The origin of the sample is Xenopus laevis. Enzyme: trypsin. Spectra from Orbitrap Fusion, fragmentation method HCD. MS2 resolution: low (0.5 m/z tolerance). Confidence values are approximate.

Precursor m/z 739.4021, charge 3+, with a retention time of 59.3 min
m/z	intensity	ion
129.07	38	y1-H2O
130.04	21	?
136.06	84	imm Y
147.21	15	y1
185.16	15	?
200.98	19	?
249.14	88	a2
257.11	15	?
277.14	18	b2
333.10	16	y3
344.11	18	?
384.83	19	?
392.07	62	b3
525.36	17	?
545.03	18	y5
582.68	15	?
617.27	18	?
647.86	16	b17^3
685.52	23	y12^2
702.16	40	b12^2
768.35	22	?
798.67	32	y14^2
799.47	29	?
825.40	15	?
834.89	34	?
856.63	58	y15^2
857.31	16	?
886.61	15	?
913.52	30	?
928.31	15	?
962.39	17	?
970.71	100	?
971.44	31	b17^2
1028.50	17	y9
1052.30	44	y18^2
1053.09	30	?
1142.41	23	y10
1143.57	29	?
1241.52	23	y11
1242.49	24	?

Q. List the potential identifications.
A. LYDIDVQKVNTLIRPDGEK, 0.99

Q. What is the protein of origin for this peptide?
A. Large ribosomal subunit protein uL23 (XELAEV_18011698mg, A0A974DMS1), residues 147 to 165 (not unique: other genes encoding it, 3).

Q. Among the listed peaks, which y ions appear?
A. y1, y3, y5, y9, y10, y11, y12, y14, y15 and y18.

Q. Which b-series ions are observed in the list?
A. b2, b3, b12 and b17.